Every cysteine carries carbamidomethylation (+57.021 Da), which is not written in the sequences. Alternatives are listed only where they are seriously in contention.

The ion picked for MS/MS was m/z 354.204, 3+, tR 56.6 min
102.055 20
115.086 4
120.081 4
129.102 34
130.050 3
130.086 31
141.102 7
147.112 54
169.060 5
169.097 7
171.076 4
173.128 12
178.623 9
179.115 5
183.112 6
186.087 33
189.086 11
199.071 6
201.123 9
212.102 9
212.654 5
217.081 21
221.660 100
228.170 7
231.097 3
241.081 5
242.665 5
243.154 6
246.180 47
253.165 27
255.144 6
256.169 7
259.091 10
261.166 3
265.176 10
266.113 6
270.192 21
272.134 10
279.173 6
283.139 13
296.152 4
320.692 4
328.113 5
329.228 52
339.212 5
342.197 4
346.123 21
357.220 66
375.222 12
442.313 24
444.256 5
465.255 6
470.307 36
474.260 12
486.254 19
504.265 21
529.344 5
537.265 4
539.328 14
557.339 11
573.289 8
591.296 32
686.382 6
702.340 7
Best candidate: IRSLSEEVK
Reliability: 0.99
Modified residues: none | Monoisotopic mass: 1059.5924 Da | Matched intensity: 72% | From protein: Methylmalonyl-CoA epimerase, mitochondrial (MCEE, Q96PE7) | Location: 142-150 | Taxon: Homo sapiens | Order not fixed by the main ion series: none
What each peak is:
357.220  b3+
147.112  y1+
329.228  a3+
246.180  y2+
470.307  b4+
129.102  y1-H2O+
591.296  y5+
130.086  y1-NH3+
253.165  b2-NH3+
442.313  a4+
270.192  b2+
217.081  SE internal
504.265  y4+
346.123  SEE internal
102.055  imm E
486.254  y4-H2O+
539.328  b5-H2O+
474.260  y8++
375.222  y3+
173.128  SL-CO internal
557.339  b5+
189.086  SE-CO internal
259.091  EE internal
201.123  SL internal
573.289  y5-H2O+
228.170  y2-H2O+
183.112  SL-H2O internal
279.173  b5++
465.255  y8-H2O++
199.071  SE-H2O internal
686.382  b6+
529.344  a5+
328.113  SEE-H2O internal
179.115  b3++
339.212  b3-H2O+
241.081  EE-H2O internal
444.256  RSLS internal
296.152  y5++
231.097  EE-CO internal

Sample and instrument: Origin (species): Homo sapiens. Sample details: material: colorectal tissue, microdissected cells (FFPE); clinical group: normal mucosa. enzyme=trypsin. MS2 fragmentation method: HCD.